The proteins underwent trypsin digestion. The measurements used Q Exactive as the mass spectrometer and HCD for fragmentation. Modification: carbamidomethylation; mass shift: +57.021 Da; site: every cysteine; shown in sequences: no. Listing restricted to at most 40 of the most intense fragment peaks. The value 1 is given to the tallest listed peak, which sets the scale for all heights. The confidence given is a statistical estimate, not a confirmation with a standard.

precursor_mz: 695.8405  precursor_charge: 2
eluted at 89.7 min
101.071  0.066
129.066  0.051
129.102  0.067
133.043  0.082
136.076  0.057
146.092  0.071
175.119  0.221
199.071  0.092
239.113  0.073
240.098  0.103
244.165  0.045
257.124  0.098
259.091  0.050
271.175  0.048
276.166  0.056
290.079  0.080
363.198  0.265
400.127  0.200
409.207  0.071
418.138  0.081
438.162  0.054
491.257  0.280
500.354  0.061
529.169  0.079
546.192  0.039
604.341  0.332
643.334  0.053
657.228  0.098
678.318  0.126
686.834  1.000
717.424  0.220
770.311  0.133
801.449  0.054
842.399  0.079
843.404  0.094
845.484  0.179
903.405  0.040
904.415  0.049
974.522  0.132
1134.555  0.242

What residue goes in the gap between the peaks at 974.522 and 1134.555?
The difference is 160.033, which corresponds to cysteine (C) with carbamidomethylation, residue mass 160.031.

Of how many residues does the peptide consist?
Residues: 11.

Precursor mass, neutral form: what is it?
The calculation (m/z − 1.00728) × 2 returns 1389.666 Da.

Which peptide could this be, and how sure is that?
QQCEQLLQSTR [near certain]

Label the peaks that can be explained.
101.07	a1
133.04	imm(C(cam))
175.12	y1
239.11	b2-H2O
240.10	b2-NH3
257.12	b2
276.17	y2
290.08	CE internal
363.20	y3
400.13	b3-NH3
418.14	QCE internal
491.26	y4
529.17	b4-NH3
546.19	b4
604.34	y5
657.23	b5-NH3
686.83	parent-H2O²⁺
717.42	y6
770.31	b6-NH3
845.48	y7
974.52	y8
1134.56	y9

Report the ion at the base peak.
m/z 686.834 is due to parent-H2O²⁺, that is, the whole peptide after loss of water.

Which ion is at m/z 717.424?
The peak at m/z 717.424 belongs to y6, i.e. the last 6 residues (LLQSTR), charge 1+.